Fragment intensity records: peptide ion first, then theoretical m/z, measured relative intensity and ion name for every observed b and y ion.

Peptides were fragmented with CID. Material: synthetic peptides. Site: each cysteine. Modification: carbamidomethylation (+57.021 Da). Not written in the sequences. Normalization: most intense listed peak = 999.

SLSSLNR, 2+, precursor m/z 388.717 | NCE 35
mz 175.119, rel_int 360, label y1
mz 201.123, rel_int 50, label b2
mz 245.143, rel_int 10, label y4++
mz 288.155, rel_int 120, label b3
mz 289.162, rel_int 180, label y2
mz 345.201, rel_int 70, label y6++
mz 375.187, rel_int 180, label b4
mz 402.246, rel_int 260, label y3
mz 488.271, rel_int 60, label b5
mz 489.278, rel_int 999, label y4
mz 576.310, rel_int 30, label y5
mz 602.314, rel_int 899, label b6
mz 689.394, rel_int 20, label y6

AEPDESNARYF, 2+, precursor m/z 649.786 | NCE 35
mz 329.150, rel_int 20, label y2
mz 485.251, rel_int 20, label y3
mz 549.746, rel_int 999, label y9++
mz 567.247, rel_int 50, label b10++
mz 757.363, rel_int 20, label y6
mz 970.422, rel_int 30, label b9
mz 1098.485, rel_int 60, label y9

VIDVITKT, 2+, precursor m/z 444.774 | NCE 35
mz 213.160, rel_int 206, label b2
mz 248.160, rel_int 73, label y2
mz 328.187, rel_int 103, label b3
mz 349.208, rel_int 73, label y3
mz 385.245, rel_int 588, label b7++
mz 395.239, rel_int 147, label y7++
mz 427.255, rel_int 999, label b4
mz 462.292, rel_int 103, label y4
mz 540.339, rel_int 88, label b5
mz 561.361, rel_int 176, label y5
mz 641.387, rel_int 103, label b6
mz 676.388, rel_int 514, label y6
mz 769.482, rel_int 529, label b7
mz 789.472, rel_int 73, label y7

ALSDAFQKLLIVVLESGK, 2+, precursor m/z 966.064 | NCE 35
mz 291.166, rel_int 110, label y3
mz 387.187, rel_int 40, label b4
mz 420.209, rel_int 120, label y4
mz 458.225, rel_int 90, label b5
mz 479.303, rel_int 20, label y9++
mz 487.769, rel_int 10, label b9++
mz 533.293, rel_int 350, label y5
mz 535.845, rel_int 10, label y10++
mz 544.311, rel_int 90, label b10++
mz 599.892, rel_int 30, label y11++
mz 600.853, rel_int 60, label b11++
mz 605.293, rel_int 120, label b6
mz 632.361, rel_int 490, label y6
mz 650.387, rel_int 160, label b12++
mz 663.921, rel_int 50, label y12++
mz 699.921, rel_int 90, label b13++
mz 731.430, rel_int 659, label y7
mz 733.352, rel_int 170, label b7
mz 737.456, rel_int 140, label y13++
mz 756.463, rel_int 60, label b14++
mz 772.974, rel_int 659, label y14++
mz 820.985, rel_int 50, label b15++
mz 830.488, rel_int 340, label y15++
mz 844.514, rel_int 679, label y8
mz 861.446, rel_int 140, label b8
mz 864.501, rel_int 80, label b16++
mz 874.004, rel_int 420, label y16++
mz 893.011, rel_int 50, label b17++
mz 930.546, rel_int 140, label y17++
mz 957.598, rel_int 919, label y9
mz 974.531, rel_int 220, label b9
mz 1070.682, rel_int 999, label y10
mz 1087.615, rel_int 420, label b10
mz 1198.777, rel_int 759, label y11
mz 1200.699, rel_int 519, label b11
mz 1299.767, rel_int 440, label b12
mz 1326.836, rel_int 579, label y12
mz 1398.836, rel_int 420, label b13
mz 1473.904, rel_int 330, label y13
mz 1511.920, rel_int 190, label b14
mz 1544.941, rel_int 60, label y14
mz 1640.962, rel_int 220, label b15
mz 1659.968, rel_int 40, label y15
mz 1727.994, rel_int 60, label b16
mz 1747.000, rel_int 30, label y16
mz 1785.016, rel_int 40, label b17

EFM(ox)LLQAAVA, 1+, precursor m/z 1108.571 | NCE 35
mz 650.322, rel_int 10, label b5
mz 778.380, rel_int 40, label b6
mz 849.417, rel_int 80, label b7
mz 920.455, rel_int 300, label b8
mz 1019.523, rel_int 999, label b9

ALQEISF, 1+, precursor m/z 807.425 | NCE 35
mz 313.187, rel_int 30, label b3
mz 442.230, rel_int 330, label b4
mz 495.245, rel_int 30, label y4
mz 555.314, rel_int 999, label b5
mz 623.304, rel_int 50, label y5
mz 642.346, rel_int 609, label b6

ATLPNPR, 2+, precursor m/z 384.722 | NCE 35
mz 173.092, rel_int 80, label b2
mz 242.137, rel_int 40, label y4++
mz 272.172, rel_int 20, label y2
mz 286.176, rel_int 90, label b3
mz 298.679, rel_int 400, label y5++
mz 349.203, rel_int 20, label y6++
mz 483.267, rel_int 999, label y4
mz 497.272, rel_int 10, label b5
mz 596.352, rel_int 250, label y5